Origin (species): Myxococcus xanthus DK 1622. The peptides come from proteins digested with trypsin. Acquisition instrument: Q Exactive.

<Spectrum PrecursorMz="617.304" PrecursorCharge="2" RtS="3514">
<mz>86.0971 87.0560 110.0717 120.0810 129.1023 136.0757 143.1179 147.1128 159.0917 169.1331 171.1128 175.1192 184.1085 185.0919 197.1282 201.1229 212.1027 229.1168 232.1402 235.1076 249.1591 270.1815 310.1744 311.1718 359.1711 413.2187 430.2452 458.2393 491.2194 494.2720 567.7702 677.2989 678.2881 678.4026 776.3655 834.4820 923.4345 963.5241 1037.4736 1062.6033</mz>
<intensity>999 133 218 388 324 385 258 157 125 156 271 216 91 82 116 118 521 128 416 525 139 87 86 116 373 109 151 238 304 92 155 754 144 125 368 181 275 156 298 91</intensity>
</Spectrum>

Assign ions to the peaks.
y1 at 175.1192 | y2 at 232.1402 | y5 at 491.2194 | y6 at 677.2989 | y7 at 776.3655 | y8 at 923.4345 | y9 at 1037.4736 | y10²⁺ at 567.7702 | b2 at 197.1282 | b3 at 311.1718 | b4 at 458.2393 | a2 at 169.1331 | a4 at 430.2452 | int PNF at 359.1711 | immonium N at 87.0560 | immonium F at 120.0810 | immonium W at 159.0917

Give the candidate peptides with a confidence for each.
VPNFVWGSDGR
Estimated probability: 0.99